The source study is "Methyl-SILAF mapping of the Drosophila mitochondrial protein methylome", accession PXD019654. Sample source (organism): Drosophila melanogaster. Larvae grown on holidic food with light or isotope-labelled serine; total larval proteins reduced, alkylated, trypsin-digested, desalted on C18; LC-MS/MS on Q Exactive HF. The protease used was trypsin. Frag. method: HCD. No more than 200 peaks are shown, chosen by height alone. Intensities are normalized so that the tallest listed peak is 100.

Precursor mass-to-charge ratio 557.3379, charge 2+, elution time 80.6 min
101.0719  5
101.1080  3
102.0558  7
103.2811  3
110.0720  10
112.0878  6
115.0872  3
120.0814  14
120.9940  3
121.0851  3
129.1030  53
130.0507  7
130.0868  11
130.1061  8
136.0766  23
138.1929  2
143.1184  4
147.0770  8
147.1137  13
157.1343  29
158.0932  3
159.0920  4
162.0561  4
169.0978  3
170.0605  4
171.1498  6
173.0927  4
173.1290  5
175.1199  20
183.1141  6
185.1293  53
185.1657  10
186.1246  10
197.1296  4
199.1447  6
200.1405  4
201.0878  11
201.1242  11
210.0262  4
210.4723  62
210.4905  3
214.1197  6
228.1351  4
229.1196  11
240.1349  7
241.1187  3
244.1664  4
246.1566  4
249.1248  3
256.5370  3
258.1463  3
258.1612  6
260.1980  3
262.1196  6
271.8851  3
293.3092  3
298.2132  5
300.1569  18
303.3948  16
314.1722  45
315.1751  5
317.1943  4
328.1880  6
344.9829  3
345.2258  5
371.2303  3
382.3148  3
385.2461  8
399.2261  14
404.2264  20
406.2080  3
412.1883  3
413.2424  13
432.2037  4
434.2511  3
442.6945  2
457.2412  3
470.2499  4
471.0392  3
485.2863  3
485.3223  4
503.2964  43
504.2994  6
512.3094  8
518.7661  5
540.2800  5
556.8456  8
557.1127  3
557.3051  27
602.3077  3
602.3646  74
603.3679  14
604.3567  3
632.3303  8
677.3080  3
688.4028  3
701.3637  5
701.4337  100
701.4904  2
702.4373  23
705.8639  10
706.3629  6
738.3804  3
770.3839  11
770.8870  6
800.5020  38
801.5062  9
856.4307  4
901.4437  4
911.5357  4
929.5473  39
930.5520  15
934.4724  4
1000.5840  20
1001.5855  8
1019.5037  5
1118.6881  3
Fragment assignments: 175.12 -> y1, 246.16 -> y2, 317.19 -> y3, 404.23 -> y4, 503.30 -> y5, 602.36 -> y6, 701.43 -> y7, 800.50 -> y8, 929.55 -> y9, 1000.58 -> y10, 185.13 -> b2, 314.17 -> b3, 413.24 -> b4, 512.31 -> b5, 158.09 -> y1-NH3, 485.29 -> y5-H2O, 911.54 -> y9-H2O, 157.13 -> a2, 385.25 -> a4, 171.15 -> internal-VV-CO, 173.09 -> internal-AE-CO, 199.14 -> internal-VV, 201.09 -> internal-AE, 201.12 -> internal-EV-CO, 229.12 -> internal-EV, 240.13 -> internal-VSA-H2O, 258.15 -> internal-VSA, 298.21 -> internal-VVV, 300.16 -> internal-AEV, 328.19 -> internal-EVV, 399.23 -> internal-AEVV, 102.06 -> imm. E, 112.09 -> imm. R-NH3, 315.18 -> b3 isotope, 504.30 -> y5 isotope, 603.37 -> y6 isotope, 702.44 -> y7 isotope, 801.51 -> y8 isotope, 930.55 -> y9 isotope, 1001.59 -> y10 isotope
Top candidate: IAEVVVVSAAR
P(correct): 99%
Molecular formula: C49H88N14O15 | Precursor mass error: +5.3 ppm | Cleavages seen: 10 of 10 | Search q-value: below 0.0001 | Protein match: Acetyl-CoA acetyltransferase 1, isoform A (Acat1, Q9W3N9) | Protein positions: 22-32 | Taxon: Drosophila melanogaster | Measured neutral mass: 1112.661 Da